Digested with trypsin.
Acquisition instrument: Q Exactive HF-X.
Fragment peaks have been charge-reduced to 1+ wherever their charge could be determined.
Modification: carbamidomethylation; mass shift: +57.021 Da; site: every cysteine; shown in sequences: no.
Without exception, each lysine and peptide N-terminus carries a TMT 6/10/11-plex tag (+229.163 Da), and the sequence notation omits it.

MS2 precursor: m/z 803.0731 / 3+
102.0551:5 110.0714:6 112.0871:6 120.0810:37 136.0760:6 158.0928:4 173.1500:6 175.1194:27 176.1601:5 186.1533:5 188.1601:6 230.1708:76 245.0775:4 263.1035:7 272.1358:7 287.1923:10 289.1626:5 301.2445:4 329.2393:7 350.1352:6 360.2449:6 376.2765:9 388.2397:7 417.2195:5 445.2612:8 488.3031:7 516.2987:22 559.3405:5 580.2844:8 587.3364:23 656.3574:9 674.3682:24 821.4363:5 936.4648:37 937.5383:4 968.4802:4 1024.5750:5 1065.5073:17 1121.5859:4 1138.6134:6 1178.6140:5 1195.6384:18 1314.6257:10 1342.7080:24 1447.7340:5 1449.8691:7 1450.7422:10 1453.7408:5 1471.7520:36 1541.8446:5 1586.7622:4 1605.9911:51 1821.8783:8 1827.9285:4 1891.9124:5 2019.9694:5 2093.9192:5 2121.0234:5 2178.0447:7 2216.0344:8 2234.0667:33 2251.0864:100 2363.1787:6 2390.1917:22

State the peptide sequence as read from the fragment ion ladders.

With m/z 803.0731 and charge 3+, the precursor has a neutral mass of 2406.197 Da.

y series, C-terminal residue first, counted from water plus a proton (19.018):
y1 175.1194: +156.1016 = R
y2 289.1626: +114.0432 = N
y3 417.2195: +128.0569 = Q
y4 580.2844: +163.0649 = Y
y5 937.5383: +357.2539 = K(+229.16)
y6 1024.5750: +87.0367 = S
y7 1138.6134: +114.0384 = N
y8 1195.6384: +57.0250 = G
y9 1342.7080: +147.0696 = F
y10 1471.7520: +129.0440 = E
y(n) 1891.9124: +420.1604 = a stretch that the mass alone does not identify
y(n) 2019.9694: +128.0570 = possibly Q, or A + G
y(n) 2121.0234: +101.0540 = T
Going from the last y ion to the whole peptide (MH+): 286.18 = G with the terminal +229.16

b ladder, starting at 1.007 for a proton, read from the N-terminus:
b1 287.1923: +286.1850 = G with the terminal +229.16
b2 388.2397: +101.0474 = T
b3 445.2612: +57.0215 = G
b4 516.2987: +71.0375 = A
b5 587.3364: +71.0377 = A
b6 674.3682: +87.0318 = S
b7 821.4363: +147.0681 = F
b8 936.4648: +115.0285 = D
b9 1065.5073: +129.0425 = E
b(n) 1827.9285: +762.4212 = a stretch that the mass alone does not identify

The peptide matched here is GTGAASFDEFGNSKYQNR; its mass is calculated as 2406.197 Da.

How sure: confident
Ions assigned:
  102.0551 E immonium
  112.0871 R-NH3 immonium
  120.0810 F immonium
  136.0760 Y immonium
  158.0928 y1-NH3
  175.1194 y1
  230.1708 tag ion
  245.0775 internal-DE
  263.1035 internal-FD
  272.1358 y2-NH3
  287.1923 b1
  289.1626 y2
  350.1352 internal-SFD
  360.2449 a2
  388.2397 b2
  417.2195 y3
  445.2612 b3
  488.3031 a4
  516.2987 b4
  559.3405 a5
  580.2844 y4
  587.3364 b5
  656.3574 b6-H2O
  674.3682 b6
  821.4363 b7
  936.4648 b8
  937.5383 y5
  1024.5750 y6
  1065.5073 b9
  1121.5859 y7-NH3
  1138.6134 y7
  1178.6140 y8-NH3
  1195.6384 y8
  1342.7080 y9
  1453.7408 y10-H2O
  1471.7520 y10
  1827.9285 b14
  1891.9124 y14
  2019.9694 y16
  2121.0234 y17